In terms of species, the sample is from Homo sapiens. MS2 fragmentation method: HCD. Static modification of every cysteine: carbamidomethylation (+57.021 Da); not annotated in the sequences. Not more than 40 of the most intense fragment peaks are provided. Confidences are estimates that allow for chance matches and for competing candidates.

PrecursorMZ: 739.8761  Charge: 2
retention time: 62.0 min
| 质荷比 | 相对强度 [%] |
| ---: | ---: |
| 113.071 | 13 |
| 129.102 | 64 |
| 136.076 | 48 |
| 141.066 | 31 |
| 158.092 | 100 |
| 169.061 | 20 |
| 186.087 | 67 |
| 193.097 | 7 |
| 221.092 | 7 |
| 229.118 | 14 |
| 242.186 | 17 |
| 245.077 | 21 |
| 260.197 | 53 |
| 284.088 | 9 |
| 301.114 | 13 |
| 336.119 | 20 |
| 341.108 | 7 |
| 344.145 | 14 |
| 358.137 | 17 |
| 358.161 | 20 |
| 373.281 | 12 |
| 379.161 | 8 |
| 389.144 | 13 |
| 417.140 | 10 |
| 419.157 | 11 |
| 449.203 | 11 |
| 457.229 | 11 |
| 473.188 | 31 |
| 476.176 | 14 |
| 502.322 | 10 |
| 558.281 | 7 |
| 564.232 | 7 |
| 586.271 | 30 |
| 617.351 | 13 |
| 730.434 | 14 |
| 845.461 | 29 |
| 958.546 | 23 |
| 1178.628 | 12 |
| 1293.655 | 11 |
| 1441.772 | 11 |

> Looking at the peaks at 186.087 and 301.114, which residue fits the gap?
The distance between the peaks is 115.027, which fits the residue mass of aspartate (D), 115.027.

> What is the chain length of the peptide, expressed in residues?
The peptide has 13 residues.

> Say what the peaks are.
y2	260.197
y3	373.281
y4	502.322
y5	617.351
y6	730.434
y7	845.461
y8	958.546
y10	1178.628
y11	1293.655
b2	186.087
b3	301.114
b4	358.137
y2-H2O	242.186
b2-NH3	169.061
b3-NH3	284.088
b4-NH3	341.108
a2	158.092
internal-GY-CO	193.097
internal-GY	221.092
internal-ID	229.118
internal-DE	245.077
internal-DGY	336.119
internal-DLD	344.145
internal-LDE	358.161
internal-DGYI	449.203
internal-IDLD	457.229
internal-DLDE	473.188
imm. Y	136.076

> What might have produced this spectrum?
NADGYIDLDELKI (confidence 99%)

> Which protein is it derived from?
Troponin C, slow skeletal and cardiac muscles (TNNC1, P63316), residues 107 to 119.

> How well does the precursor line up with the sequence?
Error in ppm: +5.1 (calculated m/z 739.8723).

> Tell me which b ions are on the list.
b2, b3 and b4.

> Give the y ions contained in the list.
y2, y3, y4, y5, y6, y7, y8, y10 and y11.